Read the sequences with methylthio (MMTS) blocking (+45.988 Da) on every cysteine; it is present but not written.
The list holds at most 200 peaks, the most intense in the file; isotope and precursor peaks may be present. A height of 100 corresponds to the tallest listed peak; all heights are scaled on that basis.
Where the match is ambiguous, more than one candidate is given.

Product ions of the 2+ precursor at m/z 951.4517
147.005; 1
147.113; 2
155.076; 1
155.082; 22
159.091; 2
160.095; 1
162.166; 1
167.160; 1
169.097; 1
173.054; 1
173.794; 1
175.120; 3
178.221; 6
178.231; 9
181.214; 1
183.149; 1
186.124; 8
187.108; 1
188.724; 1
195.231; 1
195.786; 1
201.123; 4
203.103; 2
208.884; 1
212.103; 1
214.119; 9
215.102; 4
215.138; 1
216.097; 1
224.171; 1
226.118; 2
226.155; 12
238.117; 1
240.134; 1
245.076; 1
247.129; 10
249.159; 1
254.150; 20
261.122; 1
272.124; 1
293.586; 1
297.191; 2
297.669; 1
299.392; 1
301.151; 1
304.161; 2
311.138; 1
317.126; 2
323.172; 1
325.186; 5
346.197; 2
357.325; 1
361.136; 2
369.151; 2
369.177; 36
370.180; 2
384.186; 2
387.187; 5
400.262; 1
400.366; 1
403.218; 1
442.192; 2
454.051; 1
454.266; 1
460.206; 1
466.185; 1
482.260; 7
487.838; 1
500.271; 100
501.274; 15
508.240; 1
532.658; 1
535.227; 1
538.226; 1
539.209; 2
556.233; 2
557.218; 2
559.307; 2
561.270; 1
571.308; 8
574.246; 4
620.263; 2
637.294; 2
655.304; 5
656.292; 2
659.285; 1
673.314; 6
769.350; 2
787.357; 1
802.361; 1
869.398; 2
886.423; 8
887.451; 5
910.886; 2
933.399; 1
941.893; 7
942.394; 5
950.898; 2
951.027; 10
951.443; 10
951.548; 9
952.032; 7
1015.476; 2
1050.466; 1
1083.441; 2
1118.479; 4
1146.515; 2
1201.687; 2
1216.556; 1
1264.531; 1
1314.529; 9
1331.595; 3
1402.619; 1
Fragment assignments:
- 247.13: y2 +DL
- 346.20: y3 +V
- 403.22: y4 +G
- 500.27: y5 +P
- 571.31: y6 +A
- 214.12: b2 +NV
- 301.15: b3 +S
- 574.25: b6 +TGD
- 673.31: b7 +V
- 787.36: b8 +N
- 886.42: b9 +V
- 1015.48: b10 +E
- 1146.52: b11 +M
- 1331.60: b13 +NA
- 1402.62: b14 +A
- 482.26: y5-H2O
- 384.19: b4-H2O
- 442.19: b5-NH3
- 556.23: b6-H2O
- 557.22: b6-NH3
- 655.30: b7-H2O
- 656.29: b7-NH3
- 769.35: b8-H2O
- 869.40: b9-NH3
- 186.12: a2
- 951.44: p^2
- 155.08: int PG
- 169.10: int AP
- 173.05: int GD
- 187.11: int VS
- 215.10: int DV
- 226.12: int APG
- 240.13: int AAP
- 254.15: int PGV
- 272.12: int GDV
- 317.13: int MNA
- 325.19: int APGV
- 361.14: int STGD
- 369.18: int PGVD
- 370.18: int PGVD+i
- 501.27: y5+i
Hits:
  NVSTGDVNVEMNAAPGVDL [99%]
Mods: none
Molecular formula: C78H128N22O31S
Calculated mass: 1900.8837 Da
Mass error: +2.7 ppm
Explained intensity: 65%
Specificity: one end was not made by the enzyme

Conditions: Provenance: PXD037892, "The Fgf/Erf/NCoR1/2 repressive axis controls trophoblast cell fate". Taxon: Mus musculus. The sample was digested using trypsin. Spectra were acquired by HCD fragmentation.